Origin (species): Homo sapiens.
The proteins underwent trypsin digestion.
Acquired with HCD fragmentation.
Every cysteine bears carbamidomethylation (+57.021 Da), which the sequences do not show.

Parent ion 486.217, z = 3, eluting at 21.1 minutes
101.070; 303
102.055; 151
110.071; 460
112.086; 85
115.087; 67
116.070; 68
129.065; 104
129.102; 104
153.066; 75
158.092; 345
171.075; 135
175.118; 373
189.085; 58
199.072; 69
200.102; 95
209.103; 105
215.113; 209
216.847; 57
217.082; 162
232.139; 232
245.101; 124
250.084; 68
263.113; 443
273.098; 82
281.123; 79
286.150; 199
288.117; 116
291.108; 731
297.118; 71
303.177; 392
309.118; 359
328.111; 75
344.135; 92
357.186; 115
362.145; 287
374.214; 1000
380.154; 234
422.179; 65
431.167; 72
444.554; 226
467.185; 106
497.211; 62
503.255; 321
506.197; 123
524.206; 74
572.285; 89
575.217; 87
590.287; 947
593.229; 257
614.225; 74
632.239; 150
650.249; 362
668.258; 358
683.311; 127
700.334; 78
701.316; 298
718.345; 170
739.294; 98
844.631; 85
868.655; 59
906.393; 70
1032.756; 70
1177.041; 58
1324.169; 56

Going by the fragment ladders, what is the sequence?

Precursor (3+) at m/z 486.217: neutral mass 1455.629 Da.

y fragments, read from the C-terminus, starting with one water and one proton (19.018):
y1 175.118: +156.100 = R
y2 232.139: +57.021 = G
y3 303.177: +71.038 = A
y4 374.214: +71.037 = A
y5 503.255: +129.041 = E
y6 590.287: +87.032 = S
y7 718.345: +128.058 = Q
From: last y ion; to: whole peptide (MH+); difference: 738.29 = a gap, not read here

b series, read from the N-terminus, beginning at a proton (1.007):
b? 309.118: +308.111 = a gap, not read here
b? 380.154: +71.036 = A
b? 467.185: +87.031 = S
b? 524.206: +57.021 = G
b? 668.258: +144.052 = a mass that would fit G + S
b? 739.294: +71.036 = A

Result: [308.111]ASG[144.052]AQSEAAGR, incomplete where a mass is shown.

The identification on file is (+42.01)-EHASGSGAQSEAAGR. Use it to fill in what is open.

- (+42.01)-EH: calculated 308.112, observed 308.111
- SG: calculated 144.053, observed 144.052
Peptide mass: 1455.634 Da (calculated).

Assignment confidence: very high
Identified fragments:
101.07: immonium Q
102.06: immonium E
110.07: immonium H
112.09: immonium R-NH3
129.07: GA internal
158.09: y1-NH3
175.12: y1
189.09: SE-CO internal
199.07: SE-H2O internal
200.10: AQ internal
209.10: HA internal
215.11: y2-NH3
217.08: SE internal
232.14: y2
281.12: a2
286.15: y3-NH3
288.12: SEA internal
291.11: b2-H2O
297.12: b6-H2O(2+)
303.18: y3
309.12: b2
357.19: y4-NH3
362.15: b3-H2O
374.21: y4
380.15: b3
467.19: b4
503.26: y5
506.20: b5-H2O
524.21: b5
590.29: y6
593.23: b6-H2O
650.25: b7-H2O
668.26: b7
700.33: y7-H2O
701.32: y7-NH3
718.35: y7
739.29: b8